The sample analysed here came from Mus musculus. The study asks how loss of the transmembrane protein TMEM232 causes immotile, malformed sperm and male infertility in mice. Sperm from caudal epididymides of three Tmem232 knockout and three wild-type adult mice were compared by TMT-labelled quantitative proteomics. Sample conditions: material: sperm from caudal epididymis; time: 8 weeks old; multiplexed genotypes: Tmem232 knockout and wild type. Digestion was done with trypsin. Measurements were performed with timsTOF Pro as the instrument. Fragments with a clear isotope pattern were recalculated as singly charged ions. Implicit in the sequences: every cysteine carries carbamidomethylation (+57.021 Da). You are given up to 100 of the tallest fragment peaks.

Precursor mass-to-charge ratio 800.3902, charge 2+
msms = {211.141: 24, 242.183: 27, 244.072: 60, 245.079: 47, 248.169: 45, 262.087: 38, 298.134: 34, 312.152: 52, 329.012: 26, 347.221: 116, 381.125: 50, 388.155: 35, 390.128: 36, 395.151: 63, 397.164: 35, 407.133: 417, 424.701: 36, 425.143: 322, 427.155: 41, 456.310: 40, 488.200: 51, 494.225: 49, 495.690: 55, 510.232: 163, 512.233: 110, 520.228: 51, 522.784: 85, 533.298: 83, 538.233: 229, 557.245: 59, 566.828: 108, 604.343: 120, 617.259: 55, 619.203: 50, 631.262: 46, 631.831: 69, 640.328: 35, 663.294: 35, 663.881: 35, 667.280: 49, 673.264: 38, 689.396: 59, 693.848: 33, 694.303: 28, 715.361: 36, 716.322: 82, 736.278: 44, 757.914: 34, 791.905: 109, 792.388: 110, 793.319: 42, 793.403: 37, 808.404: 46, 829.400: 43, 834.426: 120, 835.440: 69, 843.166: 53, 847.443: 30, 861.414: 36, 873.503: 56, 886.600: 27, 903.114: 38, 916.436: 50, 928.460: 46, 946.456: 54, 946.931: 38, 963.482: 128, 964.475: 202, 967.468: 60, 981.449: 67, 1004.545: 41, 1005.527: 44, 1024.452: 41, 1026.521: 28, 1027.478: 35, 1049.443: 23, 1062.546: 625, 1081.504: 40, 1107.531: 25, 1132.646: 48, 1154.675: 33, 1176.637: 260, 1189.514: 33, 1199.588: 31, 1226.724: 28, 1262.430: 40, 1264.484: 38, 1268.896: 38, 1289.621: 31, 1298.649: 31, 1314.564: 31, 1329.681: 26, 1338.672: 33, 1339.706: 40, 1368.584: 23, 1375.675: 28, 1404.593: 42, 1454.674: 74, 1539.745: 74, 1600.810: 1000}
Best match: CTYIVETEAWVTK
Match confidence: near certain, 99%
Mods: only the fixed ones; Explained intensity: 32%; Backbone bonds with an ion: 7 of 12; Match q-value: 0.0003; Protein: Cystatin-12 (Cst12, Q9DAN8); Taxon: Mus musculus; Precursor neutral mass: 1598.766 Da; Order not shown by the fragments: C1-T2, T7-E8, W10-K13
Peak assignments: [(1062.546, "y9"), (407.133, "b3-18"), (425.143, "b3"), (538.233, "b4"), (510.232, "a4"), (963.482, "y8"), (604.343, "y5"), (834.426, "y7"), (533.298, "y4"), (244.072, "b2-18"), (946.456, "y8-17"), (520.228, "b4-18"), (262.087, "b2"), (1338.672, "y11"), (1049.443, "b9-18")]